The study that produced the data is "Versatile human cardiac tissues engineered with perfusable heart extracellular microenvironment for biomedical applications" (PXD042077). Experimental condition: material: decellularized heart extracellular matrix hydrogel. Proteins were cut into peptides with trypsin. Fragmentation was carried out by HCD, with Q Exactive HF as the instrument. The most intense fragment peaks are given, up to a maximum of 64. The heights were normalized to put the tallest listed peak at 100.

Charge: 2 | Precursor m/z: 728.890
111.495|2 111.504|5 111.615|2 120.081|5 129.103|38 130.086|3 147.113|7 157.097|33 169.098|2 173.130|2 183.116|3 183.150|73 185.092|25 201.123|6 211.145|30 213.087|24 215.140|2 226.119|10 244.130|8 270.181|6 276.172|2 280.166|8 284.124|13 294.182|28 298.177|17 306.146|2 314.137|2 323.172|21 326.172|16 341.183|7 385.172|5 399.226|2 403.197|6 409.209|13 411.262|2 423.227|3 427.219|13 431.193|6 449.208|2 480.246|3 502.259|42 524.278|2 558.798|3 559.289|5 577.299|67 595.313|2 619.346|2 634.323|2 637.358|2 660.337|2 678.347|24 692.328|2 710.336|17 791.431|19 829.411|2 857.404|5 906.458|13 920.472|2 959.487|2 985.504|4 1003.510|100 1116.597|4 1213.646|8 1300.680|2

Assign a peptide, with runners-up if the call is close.
[Carbamyl]-ISPLPDITPADFK
Probability: 90%
Other possibilities: -

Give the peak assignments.
120.081 imm. F
129.103 a(1)
130.086 y(1)-NH3
147.113 y(1)
157.097 b(1)
169.098 internal-PA
183.150 internal-PL-CO
185.092 internal-SP
211.145 internal-PL
213.087 internal-PD
215.140 internal-IT
226.119 b(2)-H2O
244.130 b(2)
276.172 y(2)-H2O
280.166 internal-SPL-H2O
284.124 internal-PAD
294.182 y(2)
298.177 internal-SPL
323.172 b(3)-H2O
326.172 internal-LPD
341.183 b(3)
385.172 internal-TPAD
409.209 y(3)
423.227 internal-PLPD
427.219 internal-PDIT
431.193 internal-PADF
480.246 y(4)
502.259 y(9)++
558.798 y(10)++
559.289 y(5)-H2O
577.299 y(5)
595.313 internal-PDITPA
637.358 internal-PLPDIT
660.337 y(6)-H2O
678.347 y(6)
791.431 y(7)
906.458 y(8)
985.504 y(9)-H2O
1003.510 y(9)
1116.597 y(10)
1213.646 y(11)
1300.680 y(12)

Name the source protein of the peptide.
Fibrinogen alpha chain (A0A8D1JIP8), residues 227 to 239; number of other genes with the same peptide: 16.

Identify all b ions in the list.
b1, b2 and b3.